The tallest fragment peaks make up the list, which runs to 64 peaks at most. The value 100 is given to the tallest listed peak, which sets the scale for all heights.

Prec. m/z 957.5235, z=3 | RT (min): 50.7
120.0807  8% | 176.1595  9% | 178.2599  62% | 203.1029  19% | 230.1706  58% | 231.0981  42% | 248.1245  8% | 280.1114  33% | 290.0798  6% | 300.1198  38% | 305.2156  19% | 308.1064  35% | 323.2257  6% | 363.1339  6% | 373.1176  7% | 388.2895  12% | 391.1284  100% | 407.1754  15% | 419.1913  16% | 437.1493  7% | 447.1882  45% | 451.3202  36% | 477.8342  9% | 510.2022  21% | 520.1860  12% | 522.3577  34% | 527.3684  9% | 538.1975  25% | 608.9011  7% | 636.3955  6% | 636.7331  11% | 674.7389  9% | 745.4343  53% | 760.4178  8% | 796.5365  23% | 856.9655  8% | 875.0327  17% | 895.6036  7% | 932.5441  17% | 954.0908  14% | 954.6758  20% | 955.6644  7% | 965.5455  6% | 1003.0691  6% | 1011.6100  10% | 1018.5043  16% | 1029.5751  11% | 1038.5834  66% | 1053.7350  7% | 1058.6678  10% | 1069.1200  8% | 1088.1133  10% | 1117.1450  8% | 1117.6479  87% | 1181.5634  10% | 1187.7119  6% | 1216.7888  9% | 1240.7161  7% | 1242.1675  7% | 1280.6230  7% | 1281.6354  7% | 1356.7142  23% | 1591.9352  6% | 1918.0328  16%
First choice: TEC[+57.0215]FVPDDK[+304.2071]EEYVK[+304.2071]AK[+304.2071]
Probability: 99%
Molecular formula: C110[13C]21H207N23[15N]6O39S; Mass error: +4.6 ppm; Explained intensity: 43%; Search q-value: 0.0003; Source protein: Myosin-6 (Myh6, Q02566); Protein positions: 35-50; Observed mass: 2869.549 Da; Order not fixed by the main ion series: T1-E2, K9-E11
Fragment assignments:
120.0807  8% immonium F | 176.1595  9% unassigned | 178.2599  62% unassigned | 203.1029  19% a2 | 230.1706  58% unassigned | 231.0981  42% b2 | 248.1245  8% unassigned | 280.1114  33% unassigned | 290.0798  6% unassigned | 300.1198  38% unassigned | 305.2156  19% cleaved tag | 308.1064  35% unassigned | 323.2257  6% unassigned | 363.1339  6% a3 | 373.1176  7% b3-18 | 388.2895  12% unassigned | 391.1284  100% b3 | 407.1754  15% internal C[+57.0215]FV | 419.1913  16% unassigned | 437.1493  7% internal EC[+57.0215]F | 447.1882  45% unassigned | 451.3202  36% y1 | 477.8342  9% y3(2+) | 510.2022  21% a4 | 520.1860  12% b4-18 | 522.3577  34% y2 | 527.3684  9% y4(2+) | 538.1975  25% b4 | 608.9011  7% y5(2+) | 636.3955  6% unassigned | 636.7331  11% unassigned | 674.7389  9% unassigned | 745.4343  53% unassigned | 760.4178  8% internal PDDK[+304.2071] | 796.5365  23% unassigned | 856.9655  8% unassigned | 875.0327  17% unassigned | 895.6036  7% unassigned | 932.5441  17% unassigned | 954.0908  14% y8(2+) | 954.6758  20% unassigned | 955.6644  7% unassigned | 965.5455  6% unassigned | 1003.0691  6% unassigned | 1011.6100  10% y9(2+) | 1018.5043  16% internal PDDK[+304.2071]EE | 1029.5751  11% unassigned | 1038.5834  66% unassigned | 1053.7350  7% y4 | 1058.6678  10% unassigned | 1069.1200  8% y10(2+) | 1088.1133  10% unassigned | 1117.1450  8% unassigned | 1117.6479  87% y11(2+) | 1181.5634  10% unassigned | 1187.7119  6% unassigned | 1216.7888  9% y5 | 1240.7161  7% y13(2+) | 1242.1675  7% unassigned | 1280.6230  7% unassigned | 1281.6354  7% unassigned | 1356.7142  23% unassigned | 1591.9352  6% unassigned | 1918.0328  16% unassigned

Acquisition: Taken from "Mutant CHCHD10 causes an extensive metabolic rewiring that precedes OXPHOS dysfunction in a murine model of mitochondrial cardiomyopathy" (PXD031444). Organism: Mus musculus. Recorded for this sample: material: heart. Digestion: trypsin. The spectra come from Orbitrap Fusion Lumos, and fragmentation was by HCD.